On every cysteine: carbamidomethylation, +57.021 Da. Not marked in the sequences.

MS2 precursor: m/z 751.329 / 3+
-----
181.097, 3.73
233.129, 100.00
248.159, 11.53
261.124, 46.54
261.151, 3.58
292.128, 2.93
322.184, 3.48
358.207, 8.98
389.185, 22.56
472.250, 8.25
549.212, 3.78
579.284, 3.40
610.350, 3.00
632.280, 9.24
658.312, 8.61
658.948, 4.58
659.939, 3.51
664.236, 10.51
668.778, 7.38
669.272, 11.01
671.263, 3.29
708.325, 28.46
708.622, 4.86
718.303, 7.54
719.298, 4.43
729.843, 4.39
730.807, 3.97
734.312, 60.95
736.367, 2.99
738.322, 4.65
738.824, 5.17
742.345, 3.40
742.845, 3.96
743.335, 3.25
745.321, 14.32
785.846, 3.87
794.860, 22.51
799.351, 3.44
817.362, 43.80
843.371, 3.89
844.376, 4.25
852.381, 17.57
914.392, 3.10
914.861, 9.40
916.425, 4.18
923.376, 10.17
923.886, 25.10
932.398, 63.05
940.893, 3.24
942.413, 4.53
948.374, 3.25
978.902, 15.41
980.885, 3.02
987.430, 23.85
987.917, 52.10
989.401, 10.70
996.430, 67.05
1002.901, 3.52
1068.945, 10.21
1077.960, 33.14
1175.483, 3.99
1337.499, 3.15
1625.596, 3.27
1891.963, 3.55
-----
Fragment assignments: y2 248.159, y4 472.250, y5 632.280, y7 817.362, y8 916.425, y11++ 658.312, y12++ 738.322, y13++ 794.860, y14++ 852.381, y15++ 932.398, y16++ 996.430, y17++ 1077.960, b2 261.124, b3 389.185, b4 549.212, b5 664.236, b10++ 668.778, b11++ 718.303, b16++ 1002.901, y6-H2O 742.345, y7-H2O 799.351, y14-H2O++ 843.371, y15-H2O++ 923.376, y15-NH3++ 923.886, y16-H2O++ 987.430, y16-NH3++ 987.917, y17-H2O++ 1068.945, a2 233.129, precursor-H2O+++ 745.321, YQ internal 292.128, y12++ 13C 738.824
Top hit: PYQCDICRENVGQCSHTK, 99%
Mods: only the fixed ones | Intensity explained: 73% | Bond coverage: 12 of 17 | From protein: Zinc finger protein with KRAB and SCAN domains 5 (ZKSCAN5, Q9Y2L8) | Location: 744-761 | Protein's organism: Homo sapiens | Observed mass: 2250.965 Da | Order taken from the database: R8-N10, G12-Q13, S15-H16, T17-K18

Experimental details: The sample was obtained from Homo sapiens. Recorded for this sample: strain: U2OS; treatment: untreated; time: 0 h; extract: His10-SUMO-2 conjugate purification (denaturing). Digestion was done with trypsin. Fragmentation | HCD.